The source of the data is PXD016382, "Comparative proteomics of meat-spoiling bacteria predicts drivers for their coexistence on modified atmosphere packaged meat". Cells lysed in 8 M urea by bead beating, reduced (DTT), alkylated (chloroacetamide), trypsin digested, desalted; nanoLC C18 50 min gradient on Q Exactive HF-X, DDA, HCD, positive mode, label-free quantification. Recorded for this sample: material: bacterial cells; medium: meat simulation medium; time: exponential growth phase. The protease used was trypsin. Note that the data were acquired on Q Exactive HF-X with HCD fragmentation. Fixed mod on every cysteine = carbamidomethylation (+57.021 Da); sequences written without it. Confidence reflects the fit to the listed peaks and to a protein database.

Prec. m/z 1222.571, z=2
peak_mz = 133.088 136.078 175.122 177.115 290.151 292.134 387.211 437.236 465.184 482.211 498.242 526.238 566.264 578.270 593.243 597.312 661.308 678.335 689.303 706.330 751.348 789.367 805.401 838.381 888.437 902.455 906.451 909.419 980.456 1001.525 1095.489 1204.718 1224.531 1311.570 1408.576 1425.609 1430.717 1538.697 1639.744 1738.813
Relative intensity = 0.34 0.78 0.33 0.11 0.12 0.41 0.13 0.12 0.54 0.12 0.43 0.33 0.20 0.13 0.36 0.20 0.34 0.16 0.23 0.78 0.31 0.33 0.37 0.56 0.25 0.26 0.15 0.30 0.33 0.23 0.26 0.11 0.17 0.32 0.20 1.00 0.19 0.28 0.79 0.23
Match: D[-18.0106]GFYQLVTINSEDAASGQEFDR (85%)
Chemical formula: C106H154N28O39
Theoretical neutral mass: 2443.0928 Da
Matched intensity: 75%
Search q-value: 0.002
From protein: Small ribosomal subunit protein bS6 (rpsF, A0A1D2L7S2)
Residues: 56-77
Organism: Brochothrix thermosphacta
Observed mass: 2443.127 Da
Identified fragments: 136.078 -> Imm-Y; 175.122 -> y1; 290.151 -> y2; 292.134 -> internal YQ; 465.184 -> b4; 566.264 -> y4; 593.243 -> b5; 678.335 -> a6; 689.303 -> b6-NH3; 706.330 -> b6; 751.348 -> y6; 805.401 -> b7; 838.381 -> y7; 888.437 -> b8-H2O; 906.451 -> b8; 909.419 -> y8; 980.456 -> y9; 1001.525 -> b9-H2O; 1095.489 -> y10; 1224.531 -> y11; 1311.570 -> y12; 1408.576 -> y13-NH3; 1425.609 -> y13; 1538.697 -> y14; 1639.744 -> y15; 1738.813 -> y16